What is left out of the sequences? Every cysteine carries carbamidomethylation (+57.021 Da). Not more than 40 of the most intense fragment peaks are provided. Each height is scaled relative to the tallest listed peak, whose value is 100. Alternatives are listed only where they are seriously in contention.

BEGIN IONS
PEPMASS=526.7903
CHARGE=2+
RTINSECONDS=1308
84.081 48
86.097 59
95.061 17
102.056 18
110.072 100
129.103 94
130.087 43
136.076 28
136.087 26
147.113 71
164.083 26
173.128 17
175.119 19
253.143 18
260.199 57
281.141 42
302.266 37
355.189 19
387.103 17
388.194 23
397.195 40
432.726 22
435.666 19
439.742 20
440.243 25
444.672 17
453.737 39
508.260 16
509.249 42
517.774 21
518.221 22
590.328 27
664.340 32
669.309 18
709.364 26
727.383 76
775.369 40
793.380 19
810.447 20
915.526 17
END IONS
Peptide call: (+26)-HGDSLKEIK, probability 0.70 or other, probability 0.30
Assigned peaks:
ion	m/z
imm K-NH3	84.081
imm L/I	86.097
imm E	102.056
imm H	110.072
y1-H2O	129.103
y1-NH3	130.087
a1	136.087
y1	147.113
b1	164.083
y2	260.199
b7-H2O++	388.194
b7++	397.195
b8++	453.737
b6	664.340
b7-H2O	775.369
b7	793.380

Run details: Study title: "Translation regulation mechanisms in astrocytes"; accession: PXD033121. In terms of species, the sample is from Mus musculus. Digestion was done with trypsin. Fragmentation: HCD; instrument: Q Exactive HF.